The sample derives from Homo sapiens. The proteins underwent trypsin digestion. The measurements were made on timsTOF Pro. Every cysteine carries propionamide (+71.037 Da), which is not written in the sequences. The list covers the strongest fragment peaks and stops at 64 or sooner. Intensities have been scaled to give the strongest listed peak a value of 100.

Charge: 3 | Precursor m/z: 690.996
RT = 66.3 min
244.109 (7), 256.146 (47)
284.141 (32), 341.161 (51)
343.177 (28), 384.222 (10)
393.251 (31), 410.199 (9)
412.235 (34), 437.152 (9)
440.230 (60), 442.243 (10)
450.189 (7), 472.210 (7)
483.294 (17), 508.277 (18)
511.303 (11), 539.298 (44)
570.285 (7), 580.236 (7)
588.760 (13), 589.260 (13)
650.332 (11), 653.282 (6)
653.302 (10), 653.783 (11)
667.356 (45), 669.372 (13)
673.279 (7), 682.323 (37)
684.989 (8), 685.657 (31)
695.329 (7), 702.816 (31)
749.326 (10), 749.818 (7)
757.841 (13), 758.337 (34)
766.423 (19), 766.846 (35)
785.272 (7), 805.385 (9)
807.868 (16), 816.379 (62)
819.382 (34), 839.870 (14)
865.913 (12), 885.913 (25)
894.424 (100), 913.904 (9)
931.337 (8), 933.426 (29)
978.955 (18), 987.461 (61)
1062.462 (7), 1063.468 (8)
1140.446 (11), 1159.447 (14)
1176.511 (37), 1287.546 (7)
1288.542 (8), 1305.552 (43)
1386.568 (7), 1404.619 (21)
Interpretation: PWGVVQVENENHCDFVK
Conf.: 99%
Elemental formula: C92H135N25O28S; Calculated mass: 2069.9629 Da; Residues whose order the peaks leave open: F15-K17
Peaks accounted for: 244.109 internal WG, 256.146 a2, 284.141 b2, 341.161 b3, 343.177 internal WGV, 384.222 internal GVVQ, 393.251 y3, 410.199 y6++, 412.235 a4, 437.152 internal CDF, 440.230 b4, 442.243 internal WGVV, 508.277 y4, 511.303 a5, 539.298 b5, 588.760 y9++, 589.260 y9++ isotope, 650.332 b6-NH3, 653.282 y10++, 667.356 b6, 682.323 y5, 684.989 prec-H2O+++, 695.329 b12++, 702.816 y11++, 757.841 y12-H2O++, 758.337 y12-NH3++, 766.423 b7, 766.846 y12++, 807.868 y13-NH3++, 816.379 y13++, 819.382 y6, 839.870 b14++, 865.913 y14++, 885.913 y15-NH3++, 894.424 y15++, 933.426 y7, 978.955 y16-NH3++, 987.461 y16++, 1062.462 y8, 1063.468 y8 isotope, 1176.511 y9, 1287.546 y10-H2O, 1288.542 y10-H2O isotope, 1305.552 y10, 1404.619 y11